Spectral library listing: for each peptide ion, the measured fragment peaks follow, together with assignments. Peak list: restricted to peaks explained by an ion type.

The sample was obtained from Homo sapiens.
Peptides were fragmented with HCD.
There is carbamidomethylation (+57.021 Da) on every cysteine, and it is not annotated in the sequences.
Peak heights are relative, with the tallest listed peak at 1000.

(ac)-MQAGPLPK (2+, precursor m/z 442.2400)
710.42 <225> y7;
693.39 <293> y7-NH3;
582.36 <513> y6;
511.32 <411> y5;
454.30 <89> y4;
433.23 <12> precursor-H2O++;
430.17 <57> b4;
373.15 <75> b3;
357.25 <59> y3;
339.20 <22> int AGPL;
302.12 <250> b2;
274.12 <12> a2;
268.17 <13> int GPL;
257.12 <24> int QAG;
256.17 <47> y5++;
244.17 <1000> y2;
226.15 <150> y2-H2O;
226.12 <90> int AGP;
200.10 <52> int QA;
174.06 <307> b1;
172.11 <43> int QA-CO;
155.08 <68> int GP;
147.11 <92> y1;
146.06 <365> a1;
130.09 <37> y1-NH3;
129.10 <119> y1-H2O;
127.09 <18> int GP-CO
Reliability: near certain

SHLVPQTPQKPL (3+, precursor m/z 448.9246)
763.41 <16> b7;
745.40 <15> b7-H2O;
683.40 <51> y6;
662.36 <210> b6;
582.36 <343> y5;
534.31 <63> b5;
495.29 <18> y9-H2O++;
485.31 <21> y4;
468.28 <16> y4-NH3;
455.26 <25> int TPQK;
445.76 <88> y8-H2O++;
442.92 <56> precursor-H2O+++;
437.25 <1000> b4;
409.26 <46> a4;
382.20 <23> b7++;
357.25 <142> y3;
354.21 <262> int PQK;
350.22 <15> int HLV;
342.21 <14> y6++;
339.24 <14> y3-H2O;
338.18 <556> b3;
333.20 <17> y6-H2O++;
331.68 <26> b6++;
327.17 <48> int PQT;
309.15 <22> int PQT-H2O;
291.68 <338> y5++;
283.17 <14> y5-NH3++;
267.65 <47> b5++;
257.16 <21> int QK;
229.15 <177> y2;
226.15 <20> int KP;
226.12 <453> int PQ;
225.10 <307> b2;
198.12 <44> int PQ-CO;
197.10 <25> a2
Reliability: near certain